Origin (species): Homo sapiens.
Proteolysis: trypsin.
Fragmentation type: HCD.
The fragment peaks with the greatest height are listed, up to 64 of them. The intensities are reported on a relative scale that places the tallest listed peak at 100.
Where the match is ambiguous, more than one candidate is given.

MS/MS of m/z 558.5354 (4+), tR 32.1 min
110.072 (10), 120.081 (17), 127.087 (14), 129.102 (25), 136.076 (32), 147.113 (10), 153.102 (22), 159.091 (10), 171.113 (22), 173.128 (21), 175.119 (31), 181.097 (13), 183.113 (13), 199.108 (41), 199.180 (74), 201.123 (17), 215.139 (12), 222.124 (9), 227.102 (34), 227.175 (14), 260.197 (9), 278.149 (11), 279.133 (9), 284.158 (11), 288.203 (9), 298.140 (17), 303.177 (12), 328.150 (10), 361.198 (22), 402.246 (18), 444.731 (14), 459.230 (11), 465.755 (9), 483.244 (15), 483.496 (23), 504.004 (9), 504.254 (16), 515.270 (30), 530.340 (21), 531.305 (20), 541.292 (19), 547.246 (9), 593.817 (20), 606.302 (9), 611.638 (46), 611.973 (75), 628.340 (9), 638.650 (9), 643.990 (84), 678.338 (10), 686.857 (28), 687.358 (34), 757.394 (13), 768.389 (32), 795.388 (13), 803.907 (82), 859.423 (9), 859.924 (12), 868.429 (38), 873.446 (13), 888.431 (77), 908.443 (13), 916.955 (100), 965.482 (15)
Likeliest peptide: ISTPPEAYWNREQEKLNR
Certainty: 0.99
Modifications: none
Elemental formula: C98H151N29O31
Calculated monoisotopic mass: 2230.1131 Da
Intensity explained: 62%
Protein's organism: Homo sapiens
Measured neutral mass: 2230.112 Da
Order taken from the database: I1-S2, N10-E14, L16-N17
Peak identities:
110.072 10 unknown
120.081 17 unknown
127.087 14 unknown
129.102 25 unknown
136.076 32 imm. Y
147.113 10 unknown
153.102 22 unknown
159.091 10 imm. W
171.113 22 int. TP-CO
173.128 21 a2
175.119 31 y1
181.097 13 int. TP-H2O
183.113 13 b2-H2O
199.108 41 int. TP
199.180 74 unknown
201.123 17 b2
215.139 12 unknown
222.124 9 unknown
227.102 34 int. PE
227.175 14 unknown
260.197 9 unknown
278.149 11 unknown
279.133 9 unknown
284.158 11 b3-H2O
288.203 9 unknown
298.140 17 int. PEA
303.177 12 unknown
328.150 10 unknown
361.198 22 unknown
402.246 18 y3
444.731 14 unknown
459.230 11 unknown
465.755 9 unknown
483.244 15 y15^4
483.496 23 y15^4 isotope
504.004 9 unknown
504.254 16 unknown
515.270 30 unknown
530.340 21 y4
531.305 20 unknown
541.292 19 unknown
547.246 9 unknown
593.817 20 y9^2
606.302 9 unknown
611.638 46 y14^3
611.973 75 y14^3 isotope
628.340 9 unknown
638.650 9 unknown
643.990 84 y15^3
678.338 10 unknown
686.857 28 y10^2
687.358 34 y10^2 isotope
757.394 13 unknown
768.389 32 y11^2
795.388 13 y12-NH3^2
803.907 82 y12^2
859.423 9 b8
859.924 12 unknown
868.429 38 y13^2
873.446 13 unknown
888.431 77 unknown
908.443 13 y14-NH3^2
916.955 100 y14^2
965.482 15 y15^2